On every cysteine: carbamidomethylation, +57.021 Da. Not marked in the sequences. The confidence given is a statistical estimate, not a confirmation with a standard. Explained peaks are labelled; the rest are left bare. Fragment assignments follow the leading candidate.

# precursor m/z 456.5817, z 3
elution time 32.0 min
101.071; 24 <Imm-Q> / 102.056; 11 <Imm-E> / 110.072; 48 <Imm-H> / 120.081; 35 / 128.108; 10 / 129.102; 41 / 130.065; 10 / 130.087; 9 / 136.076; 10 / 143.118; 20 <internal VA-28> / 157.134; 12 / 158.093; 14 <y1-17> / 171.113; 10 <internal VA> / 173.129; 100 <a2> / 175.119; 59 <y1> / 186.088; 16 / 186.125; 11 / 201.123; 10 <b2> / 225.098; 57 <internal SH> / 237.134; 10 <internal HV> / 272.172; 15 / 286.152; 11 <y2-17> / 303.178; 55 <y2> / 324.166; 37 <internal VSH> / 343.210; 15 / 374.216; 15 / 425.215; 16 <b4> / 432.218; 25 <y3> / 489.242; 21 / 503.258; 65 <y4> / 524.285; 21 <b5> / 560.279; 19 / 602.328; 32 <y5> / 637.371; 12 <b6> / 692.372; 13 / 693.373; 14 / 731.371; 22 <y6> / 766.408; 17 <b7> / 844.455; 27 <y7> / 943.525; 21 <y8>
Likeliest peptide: TVSHVLEVAEQR
Match confidence: 99%
Next best: -
Formula: C58H98N18O20
Calculated monoisotopic mass: 1366.7205 Da
Share of listed intensity explained: 73%
Backbone bonds with an ion: 9 of 11
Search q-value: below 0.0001
Neutral mass: 1366.723 Da
Order not shown by the fragments: T1-V2, S3-H4
Looks chimeric with: ALLHAGEIADQAR, 3+, precursor 455.58. Ions: y3 374.22, y4 489.24, y5 560.28, b7 692.37

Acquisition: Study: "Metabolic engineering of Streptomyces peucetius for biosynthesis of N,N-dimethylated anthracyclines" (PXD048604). This one is from Streptomyces peucetius subsp. caesius. Proteolysis was carried out with trypsin. Instrument: Q Exactive HF; fragmentation: HCD.